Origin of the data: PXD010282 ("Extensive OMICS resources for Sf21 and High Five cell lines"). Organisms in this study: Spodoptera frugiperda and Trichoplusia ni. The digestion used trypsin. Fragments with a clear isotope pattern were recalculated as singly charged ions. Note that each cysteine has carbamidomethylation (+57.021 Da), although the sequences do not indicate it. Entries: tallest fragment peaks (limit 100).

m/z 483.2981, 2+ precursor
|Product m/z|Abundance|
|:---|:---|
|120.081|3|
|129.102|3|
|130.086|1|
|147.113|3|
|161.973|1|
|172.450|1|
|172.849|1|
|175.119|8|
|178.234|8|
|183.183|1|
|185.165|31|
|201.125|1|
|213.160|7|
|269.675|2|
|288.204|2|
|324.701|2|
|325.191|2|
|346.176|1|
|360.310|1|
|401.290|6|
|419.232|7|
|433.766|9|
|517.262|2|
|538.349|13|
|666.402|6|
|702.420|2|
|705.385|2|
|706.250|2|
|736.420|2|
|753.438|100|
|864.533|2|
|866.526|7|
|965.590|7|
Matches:
* VISQHLLR (high, 99%)
Formula: C43H76N14O11; Precursor mass error: -0.2 ppm; Intensity explained: 83%; Residues whose order the peaks leave open: none
Peak labels:
m/z 175.119: y(1) +R
m/z 288.204: y(2) +L
m/z 401.290: y(3) +L
m/z 538.349: y(4) +H
m/z 269.675: y(4)++
m/z 666.402: y(5) +Q
m/z 753.438: y(6) +S
m/z 866.526: y(7) +I
m/z 433.766: y(7)++
m/z 213.160: b(2) +VI
m/z 325.191: y(5)-NH3++
m/z 736.420: y(6)-NH3
m/z 185.165: a(2)
m/z 965.590: precursor
m/z 201.125: int(IS)